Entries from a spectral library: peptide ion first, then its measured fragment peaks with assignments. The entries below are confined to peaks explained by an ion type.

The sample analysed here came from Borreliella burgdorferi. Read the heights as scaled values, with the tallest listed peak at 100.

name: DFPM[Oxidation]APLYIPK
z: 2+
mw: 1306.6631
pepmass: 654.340
ions:
  101.107: 2  # imm K
  120.081: 11  # imm F
  129.102: 17  # y1-H2O
  130.086: 2  # y1-NH3
  136.076: 13  # imm Y
  147.113: 14  # y1
  183.150: 2  # int. PL-CO
  211.144: 7  # int. PL
  219.080: 2  # int. M[Oxidation]A
  226.155: 13  # y2-H2O
  227.140: 2  # y2-NH3
  235.108: 50  # a2
  244.166: 100  # y2
  245.096: 32  # b2-H2O
  263.103: 4  # b2
  316.133: 32  # int. PM[Oxidation]A
  342.146: 2  # b3-H2O
  357.251: 7  # y3
  360.155: 1  # b3
  365.731: 2  # y6^2+
  374.208: 21  # int. PLY
  429.217: 3  # int. M[Oxidation]APL
  445.245: 7  # int. APLY
  479.197: 1  # a4
  487.293: 15  # int. PLYI
  491.294: 11  # y9-CH4SO^2+
  507.192: 2  # b4
  520.314: 3  # y4
  523.293: 60  # y9^2+
  526.269: 14  # int. PM[Oxidation]APL
  578.228: 1  # b5
  689.334: 37  # int. PM[Oxidation]APLY
  730.451: 26  # y6
  801.488: 26  # y7
  884.526: 6  # y8-CH4SO
  948.524: 14  # y8
  981.578: 10  # y9-CH4SO
  1045.576: 14  # y9
Confidence: very strong, 99%